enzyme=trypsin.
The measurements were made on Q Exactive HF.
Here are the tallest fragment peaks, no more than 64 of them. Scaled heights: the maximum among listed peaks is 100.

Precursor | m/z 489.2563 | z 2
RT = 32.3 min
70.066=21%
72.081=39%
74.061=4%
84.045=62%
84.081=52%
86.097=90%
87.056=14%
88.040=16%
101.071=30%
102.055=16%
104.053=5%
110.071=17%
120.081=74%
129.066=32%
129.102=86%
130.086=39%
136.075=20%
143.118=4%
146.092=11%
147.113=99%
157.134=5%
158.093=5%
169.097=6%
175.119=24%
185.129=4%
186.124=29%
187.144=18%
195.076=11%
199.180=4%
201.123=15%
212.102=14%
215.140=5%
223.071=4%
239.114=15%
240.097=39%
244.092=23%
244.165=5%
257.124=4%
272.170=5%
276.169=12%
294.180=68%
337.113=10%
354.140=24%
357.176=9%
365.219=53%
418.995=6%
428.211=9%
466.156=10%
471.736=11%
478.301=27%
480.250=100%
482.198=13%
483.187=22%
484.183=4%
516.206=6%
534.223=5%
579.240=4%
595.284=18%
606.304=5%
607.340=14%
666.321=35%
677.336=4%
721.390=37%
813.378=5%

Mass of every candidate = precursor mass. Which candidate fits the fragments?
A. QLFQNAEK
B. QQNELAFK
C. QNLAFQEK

Answer: B

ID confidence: 99%
Marked peaks: 480.250: precursor-H2O²⁺, 147.113: y(1), 86.097: imm(L/I), 129.102: y(1)-H2O, 120.081: imm(F), 294.180: y(2), 84.045: imm(E-H2O), 365.219: y(3), 84.081: imm(K-NH3), 130.086: y(1)-NH3, 240.097: b(2)-NH3, 721.390: y(6), 666.321: b(6)-H2O, 101.071: a(1), 478.301: y(4), 354.140: b(3)-NH3, 244.092: internal-NE, 483.187: b(4)-NH3, 595.284: b(5)-H2O, 102.055: imm(E), 239.114: b(2)-H2O, 87.056: imm(N), 607.340: y(5), 482.198: b(4)-H2O, 276.169: y(2)-H2O, 428.211: internal-NELA, 357.176: internal-NEL, 157.134: internal-LA-CO, 813.378: b(7)-H2O, 185.129: internal-LA, 257.124: b(2)